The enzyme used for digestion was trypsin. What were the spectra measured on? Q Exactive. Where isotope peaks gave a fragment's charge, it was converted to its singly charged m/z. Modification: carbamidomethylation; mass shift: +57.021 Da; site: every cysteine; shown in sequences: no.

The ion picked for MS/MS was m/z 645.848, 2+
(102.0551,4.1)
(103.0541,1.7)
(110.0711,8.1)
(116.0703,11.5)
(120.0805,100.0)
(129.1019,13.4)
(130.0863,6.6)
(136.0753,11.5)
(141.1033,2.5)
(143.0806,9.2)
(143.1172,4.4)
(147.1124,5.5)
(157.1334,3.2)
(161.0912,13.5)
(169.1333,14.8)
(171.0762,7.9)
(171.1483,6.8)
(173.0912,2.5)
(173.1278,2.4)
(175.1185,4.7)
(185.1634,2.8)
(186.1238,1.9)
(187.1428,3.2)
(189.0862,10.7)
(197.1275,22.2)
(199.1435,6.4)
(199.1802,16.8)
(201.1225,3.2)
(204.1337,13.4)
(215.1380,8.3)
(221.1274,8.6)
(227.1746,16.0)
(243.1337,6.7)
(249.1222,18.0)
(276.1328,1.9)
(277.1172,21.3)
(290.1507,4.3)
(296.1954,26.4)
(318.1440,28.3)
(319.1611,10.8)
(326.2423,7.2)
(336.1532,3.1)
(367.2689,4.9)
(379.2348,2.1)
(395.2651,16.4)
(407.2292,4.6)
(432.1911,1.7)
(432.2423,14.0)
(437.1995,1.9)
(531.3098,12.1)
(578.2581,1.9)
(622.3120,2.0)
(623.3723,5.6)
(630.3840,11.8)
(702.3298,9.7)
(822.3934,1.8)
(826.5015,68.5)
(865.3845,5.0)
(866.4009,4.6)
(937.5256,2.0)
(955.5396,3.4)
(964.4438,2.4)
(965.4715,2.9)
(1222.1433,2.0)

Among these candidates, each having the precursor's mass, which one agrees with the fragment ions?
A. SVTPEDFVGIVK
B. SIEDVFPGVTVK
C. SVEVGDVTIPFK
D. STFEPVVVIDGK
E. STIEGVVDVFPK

Answer: D

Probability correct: 99%
Peak assignments:
immonium E: 102.0551
immonium F: 120.0805
y1-H2O: 129.1019
y1-NH3: 130.0863
y1: 147.1124
a2: 161.0912
int(PV-CO): 169.1333
b2-H2O: 171.0762
int(VV-CO): 171.1483
y2-H2O: 186.1238
b2: 189.0862
int(PV): 197.1275
int(VV): 199.1435
y2: 204.1337
int(TF-CO): 221.1274
int(TF): 249.1222
int(FE): 277.1172
int(PVV): 296.1954
b3-H2O: 318.1440
y3: 319.1611
b3: 336.1532
int(PVVV): 395.2651
y4: 432.2423
y5: 531.3098
int(PVVVID): 623.3723
y6: 630.3840
y8: 826.5015
y9-H2O: 937.5256
y9: 955.5396